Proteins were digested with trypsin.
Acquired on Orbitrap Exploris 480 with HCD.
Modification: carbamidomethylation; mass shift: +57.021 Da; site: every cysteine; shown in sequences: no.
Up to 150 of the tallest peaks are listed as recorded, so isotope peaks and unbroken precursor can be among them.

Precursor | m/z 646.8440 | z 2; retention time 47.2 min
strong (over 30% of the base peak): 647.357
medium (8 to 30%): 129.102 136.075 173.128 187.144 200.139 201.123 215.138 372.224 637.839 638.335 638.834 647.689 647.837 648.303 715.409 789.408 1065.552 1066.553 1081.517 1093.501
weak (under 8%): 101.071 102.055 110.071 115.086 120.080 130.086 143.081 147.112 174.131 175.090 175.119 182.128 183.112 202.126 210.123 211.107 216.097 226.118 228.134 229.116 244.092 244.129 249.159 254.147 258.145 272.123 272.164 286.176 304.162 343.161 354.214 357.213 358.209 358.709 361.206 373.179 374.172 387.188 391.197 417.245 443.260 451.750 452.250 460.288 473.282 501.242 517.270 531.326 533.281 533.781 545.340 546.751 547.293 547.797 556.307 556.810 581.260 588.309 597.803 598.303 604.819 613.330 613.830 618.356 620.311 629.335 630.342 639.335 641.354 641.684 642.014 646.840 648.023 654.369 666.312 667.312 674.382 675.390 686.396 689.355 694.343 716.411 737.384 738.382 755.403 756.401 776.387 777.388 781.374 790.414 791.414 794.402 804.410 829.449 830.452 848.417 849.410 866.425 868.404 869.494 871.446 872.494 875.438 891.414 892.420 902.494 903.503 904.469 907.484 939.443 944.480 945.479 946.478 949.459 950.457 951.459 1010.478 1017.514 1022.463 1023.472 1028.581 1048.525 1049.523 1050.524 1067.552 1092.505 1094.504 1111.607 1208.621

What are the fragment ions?
  175.119 y1 +R
  304.162 y2 +E
  417.245 y3 +I
  545.340 y4 +K
  674.382 y5 +E
  789.408 y6 +D
  902.494 y7 +L
  451.750 y7(2+)
  1065.552 y8 +Y
  533.281 y8(2+)
  228.134 b2 +QV
  391.197 b3 +Y
  1048.525 y8-17
  210.123 b2-18
  211.107 b2-17
  374.172 b3-17
  101.071 a1
  200.139 a2
  637.839 prec-18(2+)
  638.335 prec-17(2+)
  646.840 prec(2+)
  102.055 immonium E
  136.075 immonium Y
  452.250 y7(2+)+i
  533.781 y8(2+)+i
  638.834 prec-17(2+)+i
  639.335 prec-17(2+)+2i
  675.390 y5+i
  790.414 y6+i
  791.414 y6+2i
  903.503 y7+i
  1066.553 y8+i
  1067.552 y8+2i

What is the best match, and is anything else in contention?
- QVYLDEKIER (99%)
Apparently also in the isolation window: EVIRQELKDNPSAVSVR, 3+, precursor 647.35. Ions: y4 460.288, y5 531.326, y6 618.356, y7 715.409, b6 755.403, y8 829.449, y9 944.480, b9 1111.607